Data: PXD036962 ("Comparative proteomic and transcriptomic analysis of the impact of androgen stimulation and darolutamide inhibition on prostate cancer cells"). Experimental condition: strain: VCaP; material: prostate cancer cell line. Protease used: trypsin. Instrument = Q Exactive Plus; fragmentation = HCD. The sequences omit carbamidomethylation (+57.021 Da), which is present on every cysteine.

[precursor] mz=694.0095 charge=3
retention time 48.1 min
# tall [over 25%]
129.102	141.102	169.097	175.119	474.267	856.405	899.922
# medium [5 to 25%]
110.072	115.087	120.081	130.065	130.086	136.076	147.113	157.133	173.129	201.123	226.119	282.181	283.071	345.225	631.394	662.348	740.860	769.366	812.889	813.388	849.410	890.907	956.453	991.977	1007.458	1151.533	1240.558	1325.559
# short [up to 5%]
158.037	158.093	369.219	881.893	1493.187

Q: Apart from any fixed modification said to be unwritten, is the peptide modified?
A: Modifications to report: none.

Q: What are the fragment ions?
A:
Y immonium	136.076
a2	141.102
y1-NH3	158.093
b2	169.097
internal IS-CO	173.129
y1	175.119
internal IS	201.123
internal GPA	226.119
b3	282.181
y3	345.225
y4	474.267
y13++	740.860
y14++	769.366
y15++	812.889
y15++ M+1	813.388
y7	849.410
y16++	856.405
y17-H2O++	890.907
y17++	899.922
y18++	956.453
y19++	991.977

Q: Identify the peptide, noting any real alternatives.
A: PAISSSGPAGSYRPYDEGLR 99%

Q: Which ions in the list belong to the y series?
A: y1, y3, y4, y7, y13, y14, y15, y16, y17, y18 and y19.

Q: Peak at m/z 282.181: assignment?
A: m/z 282.181 is due to b3, that is, the first 3 residues (PAI), charge 1+.